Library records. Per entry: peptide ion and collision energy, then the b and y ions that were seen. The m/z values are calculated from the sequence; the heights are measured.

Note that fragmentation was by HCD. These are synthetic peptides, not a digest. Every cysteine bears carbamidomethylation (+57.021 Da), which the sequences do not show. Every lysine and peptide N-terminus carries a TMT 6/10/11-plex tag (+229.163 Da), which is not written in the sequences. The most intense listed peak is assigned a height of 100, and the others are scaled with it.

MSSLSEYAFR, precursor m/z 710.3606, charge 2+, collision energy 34
175.12 100 y1
322.19 12 y2
361.21 62 b1
393.22 11 y3
448.24 23 b2
535.27 22 b3
556.29 74 y4
648.36 32 b4
685.33 5 y5
735.39 26 b5
772.36 15 y6
864.43 94 b6
885.45 9 y7
972.48 16 y8
1027.50 36 b7
1059.51 51 y9
1098.53 47 b8
1245.60 18 b9

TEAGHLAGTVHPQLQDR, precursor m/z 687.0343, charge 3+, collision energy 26
175.12 36 y1
363.19 36 b5++
419.73 36 b6++
447.23 27 y7++
455.25 27 b7++
483.76 18 b8++
534.29 18 b9++
575.80 9 y10++
583.82 18 b10++
588.32 9 b4
611.32 18 y11++
652.35 82 b11++
667.86 9 y12++
725.38 18 b5
756.40 100 y6
893.46 55 y7
942.99 36 b16++
992.53 9 y8
1150.60 18 y10
1166.64 18 b10
1221.63 18 y11

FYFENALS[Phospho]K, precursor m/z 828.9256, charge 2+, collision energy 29
376.28 100 y1
377.24 60 b1
540.30 43 b2
543.27 10 y2
687.37 25 b3
816.41 41 b4
930.46 22 b5
1001.49 27 b6
1114.58 22 b7

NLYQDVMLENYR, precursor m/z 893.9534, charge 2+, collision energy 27
175.12 22 y1
344.21 38 b1
452.23 35 y3
457.30 42 b2
581.27 7 y4
620.36 31 b3
694.35 7 y5
748.42 17 b4
825.39 13 y6
863.45 100 b5
924.46 98 y7
962.51 23 b6
1039.49 16 y8
1093.55 17 b7
1167.55 22 y9
1206.64 11 b8
1330.61 20 y10
1335.68 21 b9
1443.69 9 y11

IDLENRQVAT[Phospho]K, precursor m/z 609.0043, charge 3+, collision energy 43
343.25 27 b1
376.28 100 y1
458.28 77 b2
485.78 28 b6++
549.81 5 b7++
571.37 32 b3
599.34 9 b8++
700.41 35 b4
814.45 15 b5

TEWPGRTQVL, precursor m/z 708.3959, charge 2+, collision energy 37
132.10 6 y1
231.17 11 y2
331.22 33 b1
460.26 89 b2
478.76 26 b6++
529.29 7 b7++
593.31 43 b8++
642.85 25 b9++
646.34 100 b3
673.40 6 y6
770.45 65 y7
800.41 14 b5
956.52 50 b6
1085.57 21 y9

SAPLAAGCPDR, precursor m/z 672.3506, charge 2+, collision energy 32
175.12 87 y1
317.20 39 b1
387.20 8 y3
388.24 69 b2
485.29 5 b3
547.23 2 y4
598.38 20 b4
604.25 9 y5
669.41 28 b5
675.29 12 y6
740.45 19 b6
746.33 16 y7
797.47 17 b7
859.41 7 y8
956.46 100 y9
957.50 64 b8
1027.50 31 y10
1169.58 54 b10

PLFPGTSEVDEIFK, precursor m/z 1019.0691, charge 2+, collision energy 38
327.22 6 b1
376.28 37 y1
440.31 100 b2
523.34 30 y2
587.38 56 b3
636.43 11 y3
684.43 1 b4
725.89 1 y11++
765.47 16 y4
842.50 2 b6
880.50 6 y5
979.57 4 y6
1058.57 3 b8
1108.61 2 y7
1157.64 1 b9
1195.64 3 y8
1272.67 4 b10
1296.69 1 y9
1353.71 2 y10
1401.71 2 b11
1450.76 9 y11